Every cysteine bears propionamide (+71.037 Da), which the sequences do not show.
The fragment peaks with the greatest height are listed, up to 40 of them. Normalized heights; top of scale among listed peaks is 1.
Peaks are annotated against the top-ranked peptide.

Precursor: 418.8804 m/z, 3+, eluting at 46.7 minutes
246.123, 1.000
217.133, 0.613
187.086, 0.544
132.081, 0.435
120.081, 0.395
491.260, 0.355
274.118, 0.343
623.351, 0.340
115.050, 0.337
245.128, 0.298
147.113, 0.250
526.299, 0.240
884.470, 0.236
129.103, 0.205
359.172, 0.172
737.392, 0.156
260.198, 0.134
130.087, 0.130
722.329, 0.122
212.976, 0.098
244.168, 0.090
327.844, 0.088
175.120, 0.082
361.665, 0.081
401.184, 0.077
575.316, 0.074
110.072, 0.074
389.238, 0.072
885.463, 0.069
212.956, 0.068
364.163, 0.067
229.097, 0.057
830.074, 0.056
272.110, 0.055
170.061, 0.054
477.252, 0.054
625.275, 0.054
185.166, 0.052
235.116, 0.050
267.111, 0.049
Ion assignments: y1 at 147.113, y2 at 260.198, y3 at 389.238, y4 at 526.299, y5 at 623.351, y6 at 737.392, y7 at 884.470, y8^2 at 491.260, y8^3 at 327.844, b2 at 274.118, y1-18 at 129.103, y1-17 at 130.087, a2 at 246.123, int PF-28 at 217.133, int PF at 245.128, int HE at 267.111, int PFN at 359.172, int PHE at 364.163, int PFNPHE at 722.329, imm(H) at 110.072, imm(F) at 120.081
Sequence: SWPFNPHEIK - very strong, 99%
Modifications: none | Elemental formula: C60H83N15O15 | Theoretical neutral mass: 1253.6193 Da | Matched intensity: 69% | Backbone bonds with an ion: 8 of 9 | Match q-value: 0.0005 | Protein's organism: Bos taurus | Residues whose order the peaks leave open: S1-W2

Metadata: Organism of origin: Bos taurus. Sample details: strain: German Holstein; material: kidney cortex and medulla; medium: total mixed ration, 15% crude protein. Cleaved with trypsin. The data come from Q Exactive HF.